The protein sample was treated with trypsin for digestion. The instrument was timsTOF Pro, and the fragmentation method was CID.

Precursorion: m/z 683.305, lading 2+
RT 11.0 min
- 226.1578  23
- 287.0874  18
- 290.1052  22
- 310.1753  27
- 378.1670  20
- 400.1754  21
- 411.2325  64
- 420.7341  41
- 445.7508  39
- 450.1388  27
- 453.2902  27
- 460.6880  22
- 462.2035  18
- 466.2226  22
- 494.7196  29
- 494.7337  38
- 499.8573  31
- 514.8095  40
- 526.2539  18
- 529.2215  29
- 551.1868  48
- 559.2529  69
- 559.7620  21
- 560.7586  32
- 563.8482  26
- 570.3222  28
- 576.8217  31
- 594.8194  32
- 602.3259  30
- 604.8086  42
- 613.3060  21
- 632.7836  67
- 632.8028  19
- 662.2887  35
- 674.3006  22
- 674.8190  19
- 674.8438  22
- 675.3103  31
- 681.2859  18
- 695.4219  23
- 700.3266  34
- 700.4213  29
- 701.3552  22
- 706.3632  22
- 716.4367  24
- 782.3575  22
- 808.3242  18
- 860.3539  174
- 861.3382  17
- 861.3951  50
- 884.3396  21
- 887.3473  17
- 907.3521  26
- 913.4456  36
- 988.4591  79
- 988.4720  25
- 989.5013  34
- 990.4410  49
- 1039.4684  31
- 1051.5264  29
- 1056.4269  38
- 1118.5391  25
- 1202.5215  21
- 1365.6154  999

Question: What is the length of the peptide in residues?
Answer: Residue count: 11.

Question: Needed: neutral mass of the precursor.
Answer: Neutral mass = 2 × (m/z − 1.00728) = 1364.595 Da.

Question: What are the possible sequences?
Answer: TFEKC(+57.02)SSDTYK
Match probability: 0.99

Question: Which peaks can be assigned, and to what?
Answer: y2 = 310.18, y3 = 411.23, y4 = 526.25, y6 = 700.33, y7 = 860.35, y8 = 988.46, y8 2+ = 494.72, y9 2+ = 559.25, y10 2+ = 632.78, b3 = 378.17, b9 = 1056.43, precursor-H2O 2+ = 674.30, precursor = 1365.62